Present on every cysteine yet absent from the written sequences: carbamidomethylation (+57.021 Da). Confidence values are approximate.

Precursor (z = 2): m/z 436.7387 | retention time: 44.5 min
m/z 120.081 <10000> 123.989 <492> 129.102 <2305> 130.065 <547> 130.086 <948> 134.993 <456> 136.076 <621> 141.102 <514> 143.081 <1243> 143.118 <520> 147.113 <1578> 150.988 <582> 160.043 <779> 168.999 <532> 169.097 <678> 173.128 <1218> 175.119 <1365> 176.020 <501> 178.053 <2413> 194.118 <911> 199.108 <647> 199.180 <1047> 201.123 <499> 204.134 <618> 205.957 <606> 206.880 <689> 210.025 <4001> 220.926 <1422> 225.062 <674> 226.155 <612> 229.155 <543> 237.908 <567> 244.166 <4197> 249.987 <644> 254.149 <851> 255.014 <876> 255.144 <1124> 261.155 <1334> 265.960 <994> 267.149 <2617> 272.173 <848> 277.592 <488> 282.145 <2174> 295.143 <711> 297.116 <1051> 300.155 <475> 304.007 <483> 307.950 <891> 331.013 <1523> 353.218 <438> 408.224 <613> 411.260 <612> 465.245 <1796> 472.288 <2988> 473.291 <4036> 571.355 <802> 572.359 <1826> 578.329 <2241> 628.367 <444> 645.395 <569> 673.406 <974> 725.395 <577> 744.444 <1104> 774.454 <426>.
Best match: FFIGFGGK (99%)
Mods: none; Molecular formula: C45H61N9O9; Calculated mass: 871.4592 Da; Precursor error: +4.1 ppm; Bond coverage: 7 of 7; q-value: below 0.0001; Protein: Ribokinase (RBKS, Q9H477); Location: 47-54; Precursor neutral mass: 871.463 Da; Order not fixed by the main ion series: none
Fragment matches: 120.081: imm F, 129.102: y1-H2O, 130.086: y1-NH3, 147.113: y1, 204.134: y2, 261.155: y3, 267.149: a2, 295.143: b2, 408.224: b3, 465.245: b4, 578.329: y6, 725.395: y7

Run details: The sample under study is from Homo sapiens. Recorded for this sample: material: oocyte (single cell); time: metaphase II; treatment: in vitro maturation. Protein cleavage by trypsin. Tandem mass spectra were obtained on Q Exactive HF by means of HCD fragmentation.